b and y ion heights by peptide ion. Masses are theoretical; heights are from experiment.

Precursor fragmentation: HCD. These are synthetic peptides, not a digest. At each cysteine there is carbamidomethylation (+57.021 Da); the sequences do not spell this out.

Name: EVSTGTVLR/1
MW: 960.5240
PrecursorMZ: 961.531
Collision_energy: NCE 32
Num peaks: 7
175.119 100 y1
387.271 16 y3
575.267 15 b6
646.388 17 y6
674.336 13 b7
733.420 20 y7
832.489 61 y8

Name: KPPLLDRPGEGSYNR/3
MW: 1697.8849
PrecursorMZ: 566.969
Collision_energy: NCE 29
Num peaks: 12
175.119 1 y1
226.155 6 b2
410.756 1 b7++
440.201 1 y8++
518.252 5 y9++
575.765 2 y10++
596.279 2 y5
632.307 7 y11++
688.849 9 y12++
737.376 100 y13++
785.902 33 y14++
879.396 2 y8

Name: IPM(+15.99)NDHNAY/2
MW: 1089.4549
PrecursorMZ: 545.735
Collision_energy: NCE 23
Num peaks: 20
182.081 3 y1
211.144 3 b2
253.118 3 y2
358.180 1 b3
362.658 1 b6++
367.161 3 y3
419.679 22 b7++
440.666 4 y7++
455.198 73 b8++
472.222 1 b4
489.193 100 y8++
504.220 2 y4
587.249 1 b5
619.247 1 y5
724.308 5 b6
733.290 1 y6
838.351 2 b7
880.325 6 y7
909.388 1 b8
977.378 8 y8

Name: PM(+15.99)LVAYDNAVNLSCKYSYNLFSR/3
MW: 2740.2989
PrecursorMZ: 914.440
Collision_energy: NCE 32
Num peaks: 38
175.119 8 y1
245.095 100 b2
262.151 6 y2
358.180 56 b3
409.219 9 y3
457.248 22 b4
522.303 6 y4
528.285 11 b5
636.346 12 y5
669.319 4 y10++
691.348 7 b6
712.835 3 y11++
769.377 2 y12++
799.410 12 y6
806.375 8 b7
826.398 12 y13++
875.933 7 y14++
886.442 32 y7
911.451 6 y15++
920.418 7 b8
968.473 10 y16++
991.455 8 b9
1025.986 12 y17++
1049.505 40 y8
1090.524 4 b10
1107.518 17 y18++
1143.036 28 y19++
1177.600 14 y9
1192.571 14 y20++
1204.567 2 b11
1240.585 3 b21++
1249.113 13 y21++
1322.630 2 y22++
1337.631 18 y10
1424.663 33 y11
1537.747 12 y12
1651.790 21 y13
1750.858 6 y14

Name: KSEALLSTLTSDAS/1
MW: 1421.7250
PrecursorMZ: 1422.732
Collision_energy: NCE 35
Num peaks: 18
177.087 1 y2
216.134 8 b2
345.177 10 b3
379.146 2 y4
416.214 20 b4
480.194 5 y5
529.298 72 b5
593.278 4 y6
642.382 100 b6
729.414 39 b7
830.462 41 b8
894.441 3 y9
943.546 36 b9
1007.526 2 y10
1044.594 21 b10
1131.626 7 b11
1246.652 18 b12
1317.690 11 b13

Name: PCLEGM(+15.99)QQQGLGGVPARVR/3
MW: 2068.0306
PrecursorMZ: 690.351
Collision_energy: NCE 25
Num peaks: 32
175.119 4 y1
258.091 59 b2
274.187 1 y2
299.693 5 y5++
349.227 1 y6++
371.175 21 b3
377.738 1 y7++
406.248 5 y8++
462.791 1 y9++
491.301 4 y10++
500.217 19 b4
555.331 4 y11++
557.239 2 b5
598.378 6 y5
619.360 6 y12++
683.389 12 y13++
704.274 2 b6
756.907 6 y14++
785.418 53 y15++
811.490 2 y8
832.333 1 b7
849.939 59 y16++
906.481 100 y17++
947.967 2 b18++
960.391 1 b8
981.595 1 y10
986.496 46 y18++
1088.450 1 b9
1145.471 1 b10
1258.555 1 b11
1372.598 1 b13
1471.667 1 b14

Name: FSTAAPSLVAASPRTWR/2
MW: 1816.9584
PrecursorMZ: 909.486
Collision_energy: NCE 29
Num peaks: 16
175.119 44 y1
361.198 8 y2
407.193 11 b4
478.230 14 b5
670.875 100 y12++
706.394 23 y13++
741.912 11 y14++
792.436 27 y15++
802.432 19 y6
835.952 13 y16++
873.469 16 y7
874.467 9 b9
944.506 14 y8
1043.574 9 y9
1340.743 71 y12
1411.781 12 y13

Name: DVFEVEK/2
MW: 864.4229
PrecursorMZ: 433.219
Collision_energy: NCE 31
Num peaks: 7
147.113 33 y1
215.103 20 b2
276.155 18 y2
326.171 6 y5++
375.224 26 y3
504.266 20 y4
651.335 100 y5